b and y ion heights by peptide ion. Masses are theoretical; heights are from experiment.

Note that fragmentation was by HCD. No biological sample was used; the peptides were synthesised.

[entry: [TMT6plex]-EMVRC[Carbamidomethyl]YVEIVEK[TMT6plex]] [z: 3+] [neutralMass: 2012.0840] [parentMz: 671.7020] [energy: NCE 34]
peak_mz;rel_int;Annotation
302.697;3;y3 2+
359.213;17;b1
373.215;29;b4 2+
376.276;54;y1
453.230;11;b5 2+
490.253;8;b2
505.318;64;y2
534.762;14;b6 2+
584.296;20;b7 2+
589.322;11;b3
604.387;69;y3
648.818;100;b8 2+
705.360;39;b9 2+
712.892;3;y9 2+
717.471;41;y4
754.894;21;b10 2+
762.426;5;y10 2+
819.415;20;b11 2+
827.947;17;y11 2+
846.513;26;y5
945.582;8;y6
1108.645;3;y7
1268.676;5;y8
1296.628;5;b8
1409.712;2;b9
1508.780;4;b10
END

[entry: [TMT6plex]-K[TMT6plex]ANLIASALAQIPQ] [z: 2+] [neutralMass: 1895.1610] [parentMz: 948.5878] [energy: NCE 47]
peak_mz;rel_int;Annotation
147.076;42;y1
244.129;84;y2
357.213;2;y3
578.876;100;b7 2+
587.428;23;b1
614.395;22;b8 2+
658.465;7;b2
670.937;2;b9 2+
772.508;35;b3
885.592;24;b4
998.676;15;b5
1069.713;11;b6
1156.745;9;b7
1227.782;6;b8
1340.867;2;b9
END

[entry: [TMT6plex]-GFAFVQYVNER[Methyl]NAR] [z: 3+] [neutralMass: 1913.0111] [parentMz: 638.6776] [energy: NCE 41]
peak_mz;rel_int;Annotation
175.119;31;y1
246.156;8;y2
265.662;10;y4 2+
287.192;12;b1
330.183;3;y5 2+
360.199;11;y3
434.260;27;b2
436.738;2;y7 2+
505.297;81;b3
518.270;2;y8 2+
530.316;2;y4
582.299;4;y9 2+
631.834;2;y10 2+
652.366;100;b4
705.368;4;y11 2+
740.886;3;y12 2+
751.434;29;b5
814.421;2;y13 2+
834.938;2;b12 2+
870.457;5;b13 2+
872.470;2;y7
1035.533;2;y8
1042.556;4;b7
1141.624;2;b8
END

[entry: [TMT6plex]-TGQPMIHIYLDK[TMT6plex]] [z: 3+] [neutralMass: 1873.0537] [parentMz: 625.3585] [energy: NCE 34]
peak_mz;rel_int;Annotation
331.218;2;b1
376.276;41;y1
491.303;23;y2
497.771;100;b7 2+
509.300;16;y6 2+
516.298;29;b3
554.313;32;b8 2+
604.387;32;y3
613.351;3;b4
635.844;10;b9 2+
679.889;2;y9 2+
692.386;2;b10 2+
743.918;2;y10 2+
744.391;36;b5
749.900;3;b11 2+
767.450;86;y4
857.475;60;b6
880.534;37;y5
994.534;6;b7
1017.593;9;y6
END

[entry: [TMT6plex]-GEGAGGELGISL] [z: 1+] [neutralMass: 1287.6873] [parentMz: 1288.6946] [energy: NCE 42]
peak_mz;rel_int;Annotation
132.102;1;y1
219.134;6;y2
287.192;46;b1
416.234;79;b2
473.256;67;b3
544.293;44;b4
601.314;45;b5
658.336;66;b6
787.378;100;b7
900.462;21;b8
957.484;19;b9
END